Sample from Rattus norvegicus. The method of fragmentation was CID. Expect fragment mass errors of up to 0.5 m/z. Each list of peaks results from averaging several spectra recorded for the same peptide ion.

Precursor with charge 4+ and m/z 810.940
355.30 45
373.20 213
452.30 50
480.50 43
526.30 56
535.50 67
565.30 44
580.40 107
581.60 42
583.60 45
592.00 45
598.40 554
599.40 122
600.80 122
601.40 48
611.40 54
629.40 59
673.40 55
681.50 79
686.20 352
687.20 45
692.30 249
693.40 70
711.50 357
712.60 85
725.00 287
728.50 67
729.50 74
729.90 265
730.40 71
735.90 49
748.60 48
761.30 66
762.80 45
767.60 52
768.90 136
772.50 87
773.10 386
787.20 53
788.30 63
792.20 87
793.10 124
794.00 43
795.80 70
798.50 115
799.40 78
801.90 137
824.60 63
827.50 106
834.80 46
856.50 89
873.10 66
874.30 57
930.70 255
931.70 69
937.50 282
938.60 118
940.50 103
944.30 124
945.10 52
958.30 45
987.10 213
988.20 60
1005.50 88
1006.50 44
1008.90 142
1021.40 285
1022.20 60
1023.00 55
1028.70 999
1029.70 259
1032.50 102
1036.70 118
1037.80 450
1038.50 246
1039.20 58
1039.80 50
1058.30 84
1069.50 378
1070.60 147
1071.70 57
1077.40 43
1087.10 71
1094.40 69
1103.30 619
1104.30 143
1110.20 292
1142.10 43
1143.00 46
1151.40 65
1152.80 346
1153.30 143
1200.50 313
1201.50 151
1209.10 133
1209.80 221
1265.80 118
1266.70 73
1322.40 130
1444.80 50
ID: RVGEGTQVLEMPFKGDDITMVLILPKPEK - very high, 99%
Modifications: none
Molecular formula: C145H242N36O43S2
Theoretical neutral mass: 3239.7298 Da
Explained intensity: 57%
Residues the ladder does not order: R1-Q7, P12-F13, K14-D16, P25-K26, P27-E28
What each peak is: y3 at 373.20; y5-H2O at 580.40; y5-H2O iso1 at 581.60; y5 at 598.40; y5 iso1 at 599.40; b11²⁺ at 600.80; b19³⁺ at 692.30; y6 at 711.50; y6 iso1 at 712.60; y19³⁺ at 725.00; b7 at 728.50; b21³⁺ at 768.90; y7 at 824.60; b8 at 827.50; b16²⁺ at 873.10; b17²⁺ at 930.70; y8 at 937.50; y8 iso1 at 938.60; b9 at 940.50; b18²⁺ at 987.10; y18²⁺ at 1021.40; b19-H2O²⁺ at 1028.70; b28³⁺ at 1032.50; y9 at 1036.70; b19²⁺ at 1037.80; b10 at 1069.50; b10 iso1 at 1070.60; b20²⁺ at 1103.30; b21²⁺ at 1152.80; b11 at 1200.50; b11 iso1 at 1201.50; b22²⁺ at 1209.10; b23²⁺ at 1265.80; b24²⁺ at 1322.40; b13 at 1444.80